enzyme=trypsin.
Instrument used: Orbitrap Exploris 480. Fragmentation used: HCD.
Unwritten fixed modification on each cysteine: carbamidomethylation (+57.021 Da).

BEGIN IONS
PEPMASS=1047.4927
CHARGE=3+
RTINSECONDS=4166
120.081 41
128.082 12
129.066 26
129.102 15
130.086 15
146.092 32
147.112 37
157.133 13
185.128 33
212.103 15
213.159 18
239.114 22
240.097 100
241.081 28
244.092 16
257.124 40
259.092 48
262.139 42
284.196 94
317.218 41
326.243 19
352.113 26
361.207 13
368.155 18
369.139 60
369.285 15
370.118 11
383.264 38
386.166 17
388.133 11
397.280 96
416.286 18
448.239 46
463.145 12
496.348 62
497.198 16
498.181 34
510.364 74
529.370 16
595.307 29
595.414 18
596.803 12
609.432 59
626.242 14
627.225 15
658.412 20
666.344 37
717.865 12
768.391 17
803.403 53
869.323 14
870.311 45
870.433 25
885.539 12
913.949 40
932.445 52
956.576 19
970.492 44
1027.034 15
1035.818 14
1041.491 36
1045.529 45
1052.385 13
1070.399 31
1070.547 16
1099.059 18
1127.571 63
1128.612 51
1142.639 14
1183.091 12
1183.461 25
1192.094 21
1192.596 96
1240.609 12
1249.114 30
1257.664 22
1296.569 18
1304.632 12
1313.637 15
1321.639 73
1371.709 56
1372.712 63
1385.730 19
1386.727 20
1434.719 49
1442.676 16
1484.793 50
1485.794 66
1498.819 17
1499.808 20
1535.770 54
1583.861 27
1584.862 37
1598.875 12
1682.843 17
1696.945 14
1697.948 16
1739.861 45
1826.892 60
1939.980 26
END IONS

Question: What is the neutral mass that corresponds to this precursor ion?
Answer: Applying (m/z − 1.00728) × 3 yields 3139.456 Da.

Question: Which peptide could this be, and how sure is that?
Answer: QQEEENEGGSILSGFTLEFLEHAFSVDK [very strong]

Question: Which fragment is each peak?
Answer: y1 (147.112); y2 (262.139); y3 (361.207); y4 (448.239); y5 (595.307); y6 (666.344); y7 (803.403); y8 (932.445); y9 (1045.529); y10 (1192.596); y10^2+ (596.803); y11 (1321.639); y12 (1434.719); y12^2+ (717.865); y13 (1535.770); y13^2+ (768.391); y14 (1682.843); y15 (1739.861); y15^2+ (870.433); y16 (1826.892); y16^2+ (913.949); y17 (1939.980); y17^2+ (970.492); y18^2+ (1027.034); y19^2+ (1070.547); y20^2+ (1099.059); y21^2+ (1127.571); y22^2+ (1192.094); y23^2+ (1249.114); y24^2+ (1313.637); y26^2+ (1442.676); b2 (257.124); b3 (386.166); y1-18 (129.102); y1-17 (130.086); y22-18^2+ (1183.091); y23-17^2+ (1240.609); b2-18 (239.114); b2-17 (240.097); b3-18 (368.155); b3-17 (369.139); b4-18 (497.198); b4-17 (498.181); b5-18 (626.242); b5-17 (627.225); b7-18 (869.323); b7-17 (870.311); b10-18 (1070.399); b12-18 (1296.569); precursor-18^3+ (1041.491); int EE-18 (241.081); int EN (244.092); int EE (259.092); int EEE (388.133); imm. F (120.081)